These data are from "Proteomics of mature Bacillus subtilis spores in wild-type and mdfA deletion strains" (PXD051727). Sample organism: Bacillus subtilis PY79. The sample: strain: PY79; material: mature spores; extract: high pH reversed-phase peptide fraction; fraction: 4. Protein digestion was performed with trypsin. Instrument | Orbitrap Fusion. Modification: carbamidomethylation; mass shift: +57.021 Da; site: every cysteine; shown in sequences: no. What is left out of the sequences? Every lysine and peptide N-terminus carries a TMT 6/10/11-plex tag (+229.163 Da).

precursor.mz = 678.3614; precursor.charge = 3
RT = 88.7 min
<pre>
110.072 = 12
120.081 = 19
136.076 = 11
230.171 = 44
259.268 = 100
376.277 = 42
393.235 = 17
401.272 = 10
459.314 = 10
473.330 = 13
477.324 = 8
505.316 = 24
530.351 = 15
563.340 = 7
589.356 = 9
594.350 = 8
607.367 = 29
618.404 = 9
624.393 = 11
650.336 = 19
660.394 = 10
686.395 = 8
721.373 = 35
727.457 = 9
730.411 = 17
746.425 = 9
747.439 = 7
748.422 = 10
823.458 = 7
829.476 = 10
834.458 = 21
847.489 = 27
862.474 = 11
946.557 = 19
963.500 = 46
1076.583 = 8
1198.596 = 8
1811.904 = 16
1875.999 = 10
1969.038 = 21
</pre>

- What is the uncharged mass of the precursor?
  Taking the proton mass 1.00728 off the m/z and then multiplying by 3 gives 2032.062 Da.

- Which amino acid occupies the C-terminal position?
  K, that is, lysine.

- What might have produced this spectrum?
  YQEALELFSEAM(ox)K - 0.99

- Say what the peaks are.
  376.277 -> y1, 594.350 -> y3, 393.235 -> b1, 650.336 -> b3, 721.373 -> b4, 834.458 -> b5, 963.500 -> b6, 1076.583 -> b7, 459.314 -> y2-CH4SO, 530.351 -> y3-CH4SO, 746.425 -> y5-CH4SO, 120.081 -> Imm-F, 136.076 -> Imm-Y, 230.171 -> intact tag

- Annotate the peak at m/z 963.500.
  The peak at m/z 963.500 comes from b6, that is, the first 6 residues (YQEALE), charge 1+.